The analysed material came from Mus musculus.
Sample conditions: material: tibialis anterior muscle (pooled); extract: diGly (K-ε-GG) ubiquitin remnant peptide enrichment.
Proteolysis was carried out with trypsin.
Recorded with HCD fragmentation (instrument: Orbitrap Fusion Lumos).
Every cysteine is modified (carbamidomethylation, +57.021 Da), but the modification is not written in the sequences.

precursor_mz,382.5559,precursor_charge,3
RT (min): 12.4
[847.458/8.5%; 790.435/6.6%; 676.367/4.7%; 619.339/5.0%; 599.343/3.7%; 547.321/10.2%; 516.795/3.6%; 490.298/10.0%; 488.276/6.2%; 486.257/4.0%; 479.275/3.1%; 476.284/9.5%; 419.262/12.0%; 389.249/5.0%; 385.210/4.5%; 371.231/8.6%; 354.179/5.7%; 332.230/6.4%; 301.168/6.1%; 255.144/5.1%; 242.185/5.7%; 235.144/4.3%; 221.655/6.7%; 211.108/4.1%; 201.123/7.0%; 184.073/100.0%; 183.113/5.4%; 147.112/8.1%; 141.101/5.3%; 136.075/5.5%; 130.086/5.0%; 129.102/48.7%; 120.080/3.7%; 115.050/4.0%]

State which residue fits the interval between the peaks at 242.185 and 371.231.
Spacing 129.046 -> glutamate (E), residue mass 129.043.

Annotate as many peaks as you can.
ion	m/z
y1 +K	147.112
y2 +K[+114.0429]	389.249
y3 +S	476.284
y4 +A	547.321
y5 +E	676.367
y8 2+ +KEV	516.795
b2 +LK	242.185
b3 +E	371.231
b5 +VE	599.343
y1-H2O	129.102
y1-NH3	130.086

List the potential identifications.
LKEVEASK[+114.0429]K
Probability: 0.99

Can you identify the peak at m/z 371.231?
m/z 371.231 is due to b3, that is, the first 3 residues (LKE), charge 1+.

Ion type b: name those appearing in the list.
b2, b3 and b5.

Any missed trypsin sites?
No cut occurred after K2, so the count is 1.